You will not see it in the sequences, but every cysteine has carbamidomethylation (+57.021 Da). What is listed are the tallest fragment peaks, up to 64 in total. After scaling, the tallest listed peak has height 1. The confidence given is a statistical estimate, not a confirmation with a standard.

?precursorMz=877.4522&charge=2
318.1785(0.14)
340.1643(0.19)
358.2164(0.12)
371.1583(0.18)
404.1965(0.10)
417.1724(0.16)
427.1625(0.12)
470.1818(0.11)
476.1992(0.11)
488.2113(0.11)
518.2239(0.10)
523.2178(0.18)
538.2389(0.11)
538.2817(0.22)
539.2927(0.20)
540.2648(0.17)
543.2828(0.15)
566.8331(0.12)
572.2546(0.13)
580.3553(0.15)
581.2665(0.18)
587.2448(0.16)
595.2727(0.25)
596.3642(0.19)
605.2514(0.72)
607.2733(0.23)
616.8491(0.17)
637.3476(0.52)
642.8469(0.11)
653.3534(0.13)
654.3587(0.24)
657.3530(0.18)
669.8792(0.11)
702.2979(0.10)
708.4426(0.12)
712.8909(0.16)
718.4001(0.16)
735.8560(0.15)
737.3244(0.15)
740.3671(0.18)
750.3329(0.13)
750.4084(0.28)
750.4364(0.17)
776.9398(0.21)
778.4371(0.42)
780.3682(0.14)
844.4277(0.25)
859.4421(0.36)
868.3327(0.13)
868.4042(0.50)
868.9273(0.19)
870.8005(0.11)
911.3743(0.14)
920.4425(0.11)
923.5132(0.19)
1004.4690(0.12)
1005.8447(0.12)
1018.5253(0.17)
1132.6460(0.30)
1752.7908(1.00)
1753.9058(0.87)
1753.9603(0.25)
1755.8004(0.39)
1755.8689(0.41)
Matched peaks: none
Interpretation: no confident match
Precursor neutral mass: 1752.890 Da

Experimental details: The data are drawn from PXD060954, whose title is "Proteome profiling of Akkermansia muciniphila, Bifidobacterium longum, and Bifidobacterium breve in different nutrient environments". Taxon: Akkermansia muciniphila ATCC BAA-835. The sample: strain: ATCC BAA-835; treatment: monoculture; medium: BHI base medium; material: cell pellet; time: 24 h. Protease used: trypsin. The data come from timsTOF Pro.